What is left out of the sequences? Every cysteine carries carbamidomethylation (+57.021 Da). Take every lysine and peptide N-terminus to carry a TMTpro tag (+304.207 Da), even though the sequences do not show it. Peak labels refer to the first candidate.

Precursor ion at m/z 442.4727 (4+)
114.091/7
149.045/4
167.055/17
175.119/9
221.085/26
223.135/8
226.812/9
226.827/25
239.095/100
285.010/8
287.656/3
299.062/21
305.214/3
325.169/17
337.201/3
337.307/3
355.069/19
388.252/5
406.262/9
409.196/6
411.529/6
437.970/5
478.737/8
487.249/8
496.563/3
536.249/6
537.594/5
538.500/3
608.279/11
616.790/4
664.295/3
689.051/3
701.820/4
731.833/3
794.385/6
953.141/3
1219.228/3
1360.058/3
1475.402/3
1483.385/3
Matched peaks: 175.119 [y(1) +R]; 223.135 [y(3)++ +NR]; 287.656 [y(4)++ +E]; 487.249 [y(7)++ +NRE]; 325.169 [y(7)+++]; 616.790 [y(10)++ +GSD]; 411.529 [y(10)+++]; 406.262 [b(1) +T]; 794.385 [b(5)]; 478.737 [y(7)-NH3++]; 536.249 [y(8)-NH3++]; 608.279 [y(10)-NH3++]; 437.970 [precursor-H2O++++]; 305.214 [cleaved tag]
Peptide: TEGSDNREENRR (prob. 0.99)
Formula: C62[13C]7H116N24[15N]2O28
Explained intensity: 26%
Bonds covered: 6 of 11
Observed mass: 1765.862 Da
Order not shown by the fragments: G3-D5, N6-E8, N10-R11

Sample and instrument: Digest: trypsin. MS used: Orbitrap Fusion Lumos.